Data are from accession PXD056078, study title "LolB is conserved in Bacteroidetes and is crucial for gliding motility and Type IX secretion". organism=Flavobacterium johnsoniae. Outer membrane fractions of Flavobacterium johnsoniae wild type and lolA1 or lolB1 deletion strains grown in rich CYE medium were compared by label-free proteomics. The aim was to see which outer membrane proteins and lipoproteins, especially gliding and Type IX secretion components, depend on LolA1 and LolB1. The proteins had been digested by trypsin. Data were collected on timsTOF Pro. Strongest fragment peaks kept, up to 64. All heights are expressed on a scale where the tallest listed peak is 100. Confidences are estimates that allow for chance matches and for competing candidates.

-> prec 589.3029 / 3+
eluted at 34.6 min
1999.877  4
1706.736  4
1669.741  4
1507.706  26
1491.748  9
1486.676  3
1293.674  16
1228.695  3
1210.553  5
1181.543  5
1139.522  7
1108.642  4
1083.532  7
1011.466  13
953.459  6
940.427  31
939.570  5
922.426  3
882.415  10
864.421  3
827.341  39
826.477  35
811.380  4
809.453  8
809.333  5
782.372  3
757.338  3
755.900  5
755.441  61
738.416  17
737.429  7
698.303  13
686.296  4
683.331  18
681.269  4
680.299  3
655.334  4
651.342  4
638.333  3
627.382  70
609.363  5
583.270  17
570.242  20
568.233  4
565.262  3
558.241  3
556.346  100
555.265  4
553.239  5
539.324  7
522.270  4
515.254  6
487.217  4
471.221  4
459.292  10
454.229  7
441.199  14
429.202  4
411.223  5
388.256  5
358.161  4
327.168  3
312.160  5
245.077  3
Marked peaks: 245.08 -> ED internal, 358.16 -> DEL internal, 388.26 -> y(3), 441.20 -> PVED internal, 454.23 -> b(5), 459.29 -> y(4), 539.32 -> y(5)-NH3, 556.35 -> y(5), 565.26 -> b(6)-H2O, 570.24 -> PVEDE internal, 583.27 -> b(6), 627.38 -> y(6), 698.30 -> b(7), 738.42 -> y(7)-NH3, 755.44 -> y(7), 809.33 -> b(8)-H2O, 809.45 -> y(8)-NH3, 826.48 -> y(8), 827.34 -> b(8), 939.57 -> y(9), 940.43 -> b(9), 1011.47 -> b(10), 1139.52 -> b(11), 1210.55 -> b(12)
Assignment: AGEPVEDELAQAPALQK (very high)
Mods: none
Elemental formula: C76H124N20O28
Monoisotopic mass: 1764.8894 Da
Error: -1.4 ppm
Matched intensity: 69%
Backbone bonds with an ion: 10 of 16
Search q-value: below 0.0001
Source protein: cytochrome-c oxidase (SAMN05444388_105281, A0A1M5PA30)
Species: Flavobacterium johnsoniae
Order taken from the database: A1-V5, L15-K17